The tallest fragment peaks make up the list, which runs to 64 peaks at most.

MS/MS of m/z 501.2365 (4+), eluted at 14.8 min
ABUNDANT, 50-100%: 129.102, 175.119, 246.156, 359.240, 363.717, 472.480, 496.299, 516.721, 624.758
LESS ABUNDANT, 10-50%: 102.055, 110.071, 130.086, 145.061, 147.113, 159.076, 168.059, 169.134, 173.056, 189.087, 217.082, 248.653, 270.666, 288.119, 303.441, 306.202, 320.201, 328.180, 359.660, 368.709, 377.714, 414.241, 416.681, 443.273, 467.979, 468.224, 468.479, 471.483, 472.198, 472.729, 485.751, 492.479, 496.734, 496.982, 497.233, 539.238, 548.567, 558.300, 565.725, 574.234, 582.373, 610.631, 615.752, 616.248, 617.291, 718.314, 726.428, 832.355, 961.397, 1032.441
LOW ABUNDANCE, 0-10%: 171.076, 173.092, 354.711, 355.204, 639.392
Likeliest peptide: DGTRKPVTDAENC(cys)HLAR (highly likely, 90%)
Modified residues: cysteinylation on C13
Monoisotopic mass: 2000.9156 Da
Precursor mass error: +0.6 ppm
Matched intensity: 69%
Bonds covered: 14 of 16
From protein: Serotransferrin (TF, Q29443)
Position in protein: 591-607
Protein's organism: Bos taurus
Observed mass: 2000.917 Da
Annotated peaks: 102.055 E immonium, 110.071 H immonium, 145.061 a2, 159.076 internal GT, 173.056 b2, 175.119 y1, 189.087 internal TD-CO, 217.082 internal TD, 246.156 y2, 248.653 y4^2, 288.119 internal TDA, 328.180 b6^2, 359.240 y3, 359.660 y5^2, 368.709 b7-H2O^2, 377.714 b7^2, 416.681 y6^2, 443.273 internal GTRK, 472.198 y7-H2O^2, 472.480 y16^4, 472.729 y16^4 M+1, 485.751 b9^2, 496.299 y4, 496.734 parent-H2O^4, 496.982 parent-NH3^4, 497.233 parent-NH3^4 M+1, 516.721 y8^2, 548.567 b14^3, 558.300 b5, 565.725 y9-NH3^2, 574.234 y9^2, 610.631 y15^3, 615.752 y10-H2O^2, 616.248 y10-NH3^2, 624.758 y10^2, 718.314 y5, 832.355 y6, 961.397 y7, 1032.441 y8

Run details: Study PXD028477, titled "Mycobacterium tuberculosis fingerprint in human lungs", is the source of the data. The study's record names Homo sapiens and Mycobacterium tuberculosis H37Rv. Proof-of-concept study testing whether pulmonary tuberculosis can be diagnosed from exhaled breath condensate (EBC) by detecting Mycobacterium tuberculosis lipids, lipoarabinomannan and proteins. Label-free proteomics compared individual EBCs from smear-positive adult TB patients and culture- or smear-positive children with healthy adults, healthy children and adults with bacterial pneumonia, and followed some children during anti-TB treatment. Sample conditions: material: exhaled breath condensate; extract: total protein, trypsin digest. Proteolysis: trypsin. The spectra were recorded on Q Exactive HF-X.